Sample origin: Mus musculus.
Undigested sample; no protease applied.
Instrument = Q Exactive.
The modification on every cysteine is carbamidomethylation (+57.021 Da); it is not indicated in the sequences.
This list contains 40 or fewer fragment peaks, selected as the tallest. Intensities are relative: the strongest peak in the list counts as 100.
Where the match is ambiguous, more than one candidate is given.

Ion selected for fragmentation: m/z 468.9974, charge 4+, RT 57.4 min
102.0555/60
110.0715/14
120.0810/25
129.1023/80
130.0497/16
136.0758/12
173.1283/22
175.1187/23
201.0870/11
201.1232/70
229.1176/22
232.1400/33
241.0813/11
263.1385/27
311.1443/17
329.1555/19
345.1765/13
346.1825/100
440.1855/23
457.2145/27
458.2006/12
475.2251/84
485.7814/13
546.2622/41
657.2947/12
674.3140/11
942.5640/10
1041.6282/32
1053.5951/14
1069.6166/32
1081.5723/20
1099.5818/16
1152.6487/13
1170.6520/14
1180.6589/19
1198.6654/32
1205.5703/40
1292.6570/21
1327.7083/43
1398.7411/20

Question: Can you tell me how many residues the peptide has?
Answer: Residues: 16.

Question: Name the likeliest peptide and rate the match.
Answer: DLKEKKEVVEEAENGR
Confidence: confident

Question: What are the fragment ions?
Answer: 102.0555 is imm. E; 175.1187 is y1; 201.0870 is EA internal; 201.1232 is a2; 229.1176 is b2; 232.1400 is y2; 329.1555 is y3-17; 346.1825 is y3; 457.2145 is y4-18; 458.2006 is y4-17; 475.2251 is y4; 485.7814 is b8^2; 546.2622 is y5; 657.2947 is y6-18; 1041.6282 is a9; 1069.6166 is b9; 1180.6589 is b10-18; 1198.6654 is b10; 1327.7083 is b11; 1398.7411 is b12

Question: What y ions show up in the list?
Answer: y1, y2, y3, y4 and y5.